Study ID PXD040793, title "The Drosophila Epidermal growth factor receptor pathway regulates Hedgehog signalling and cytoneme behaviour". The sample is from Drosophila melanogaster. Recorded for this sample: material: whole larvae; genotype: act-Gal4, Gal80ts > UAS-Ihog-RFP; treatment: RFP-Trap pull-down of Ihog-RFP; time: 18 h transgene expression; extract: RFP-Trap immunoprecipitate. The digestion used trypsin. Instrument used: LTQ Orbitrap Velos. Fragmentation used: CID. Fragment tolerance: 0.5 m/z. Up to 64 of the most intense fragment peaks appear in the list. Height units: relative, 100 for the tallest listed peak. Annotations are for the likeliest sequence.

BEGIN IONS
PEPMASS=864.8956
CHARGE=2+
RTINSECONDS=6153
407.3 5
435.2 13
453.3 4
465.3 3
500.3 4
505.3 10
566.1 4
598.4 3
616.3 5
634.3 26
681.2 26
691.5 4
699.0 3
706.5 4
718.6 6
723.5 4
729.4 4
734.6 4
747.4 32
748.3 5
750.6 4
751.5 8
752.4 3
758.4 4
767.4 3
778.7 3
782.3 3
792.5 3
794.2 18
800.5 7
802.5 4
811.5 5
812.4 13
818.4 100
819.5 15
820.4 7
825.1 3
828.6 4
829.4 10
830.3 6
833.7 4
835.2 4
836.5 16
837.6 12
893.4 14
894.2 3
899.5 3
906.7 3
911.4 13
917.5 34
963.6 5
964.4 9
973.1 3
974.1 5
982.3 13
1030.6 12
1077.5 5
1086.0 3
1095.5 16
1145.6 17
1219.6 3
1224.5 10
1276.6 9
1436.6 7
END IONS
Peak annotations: 505.3 -> y4, 634.3 -> y5, 747.4 -> y6, 818.4 -> y7, 917.5 -> y8, 1030.6 -> y9, 1145.6 -> y10, 1276.6 -> y11, 453.3 -> b3, 812.4 -> b6, 911.4 -> b7, 982.3 -> b8, 1095.5 -> b9, 1224.5 -> b10, 616.3 -> y5-H2O, 729.4 -> y6-H2O, 899.5 -> y8-H2O, 435.2 -> b3-H2O, 566.1 -> b4-H2O, 681.2 -> b5-H2O, 794.2 -> b6-H2O, 893.4 -> b7-H2O, 964.4 -> b8-H2O, 1077.5 -> b9-H2O, 748.3 -> y6 isotope, 819.5 -> y7 isotope, 894.2 -> b7-H2O isotope
Possible identities:
1) EYC[Carbamidomethyl]MDLVALETQEK (firm)
Modified residues: carbamidomethylation on C3
Calculated monoisotopic mass: 1727.7746 Da
Precursor mass error: +1.2 ppm
Bonds covered: 8 of 13
Observed mass: 1727.777 Da